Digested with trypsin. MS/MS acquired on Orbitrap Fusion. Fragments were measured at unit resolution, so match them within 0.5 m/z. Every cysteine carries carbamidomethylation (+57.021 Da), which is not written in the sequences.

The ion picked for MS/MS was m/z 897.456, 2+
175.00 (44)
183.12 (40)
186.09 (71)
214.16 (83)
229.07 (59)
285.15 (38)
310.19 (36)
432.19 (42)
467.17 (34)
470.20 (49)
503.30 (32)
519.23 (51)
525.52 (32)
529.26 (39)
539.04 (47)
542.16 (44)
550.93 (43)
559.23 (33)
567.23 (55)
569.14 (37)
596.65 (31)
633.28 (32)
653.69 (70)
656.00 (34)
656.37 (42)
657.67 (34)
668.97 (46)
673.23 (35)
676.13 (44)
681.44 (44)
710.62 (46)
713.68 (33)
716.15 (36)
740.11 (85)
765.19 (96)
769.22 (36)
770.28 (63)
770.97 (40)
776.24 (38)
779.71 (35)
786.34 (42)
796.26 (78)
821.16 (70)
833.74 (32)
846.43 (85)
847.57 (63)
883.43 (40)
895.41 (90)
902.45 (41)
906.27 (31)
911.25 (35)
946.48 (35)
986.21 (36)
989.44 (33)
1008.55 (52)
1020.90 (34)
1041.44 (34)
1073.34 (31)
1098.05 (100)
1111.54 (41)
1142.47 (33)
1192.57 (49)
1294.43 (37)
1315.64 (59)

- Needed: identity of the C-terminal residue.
  The residue is lysine (K).

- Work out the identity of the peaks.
  - 432.19: y4
- 519.23: y5 +S
- 633.28: y6 +N
- 796.26: y7 +Y
- 895.41: y8 +V
- 1008.55: y9 +I
- 1192.57: y11 +AL
- 214.16: b2 +NV
- 285.15: b3 +A
- 673.23: b7
- 786.34: b8 +L
- 186.09: a2 or y2-H2O

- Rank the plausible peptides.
  * NVATSEALIVYNSNNGK, 99%